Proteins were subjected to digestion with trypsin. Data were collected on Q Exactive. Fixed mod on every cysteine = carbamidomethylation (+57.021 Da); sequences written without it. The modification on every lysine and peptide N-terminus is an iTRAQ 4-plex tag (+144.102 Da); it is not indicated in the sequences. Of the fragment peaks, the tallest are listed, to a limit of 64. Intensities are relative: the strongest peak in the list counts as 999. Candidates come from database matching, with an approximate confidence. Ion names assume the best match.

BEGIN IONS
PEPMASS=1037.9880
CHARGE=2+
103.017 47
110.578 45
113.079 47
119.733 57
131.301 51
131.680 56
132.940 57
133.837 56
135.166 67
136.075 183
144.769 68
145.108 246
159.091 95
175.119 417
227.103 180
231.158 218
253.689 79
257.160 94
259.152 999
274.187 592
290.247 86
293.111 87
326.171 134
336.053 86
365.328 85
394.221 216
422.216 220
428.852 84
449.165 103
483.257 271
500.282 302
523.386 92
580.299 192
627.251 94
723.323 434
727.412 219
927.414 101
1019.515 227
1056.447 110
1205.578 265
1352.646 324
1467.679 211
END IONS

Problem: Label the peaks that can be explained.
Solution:
- y1 +R, 175.119
- y2 +V, 274.187
- y4 +PE, 500.282
- y6 +LN, 727.412
- y8 +YE, 1019.515
- y10 +GE, 1205.578
- y11 +F, 1352.646
- y12 +D, 1467.679
- b1 +N, 259.152
- b2 +Y, 422.216
- b4 +WD, 723.323
- b6 +FG, 927.414
- b7 +E, 1056.447
- y2-NH3, 257.160
- y4-NH3, 483.257
- a1, 231.158
- a2, 394.221
- a3, 580.299
- PE internal, 227.103
- EY internal, 293.111
- PEV internal, 326.171
- DFGE internal, 449.165
- Y immonium, 136.075
- W immonium, 159.091
- tag ion, 145.108

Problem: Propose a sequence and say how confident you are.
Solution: NYWDFGEYELNPEVR [very high]

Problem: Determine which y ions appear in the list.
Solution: y1, y2, y4, y6, y8, y10, y11 and y12.

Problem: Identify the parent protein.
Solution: Inactive ribonuclease-like protein 9 (Rnase9, P60154), residues 27 to 41.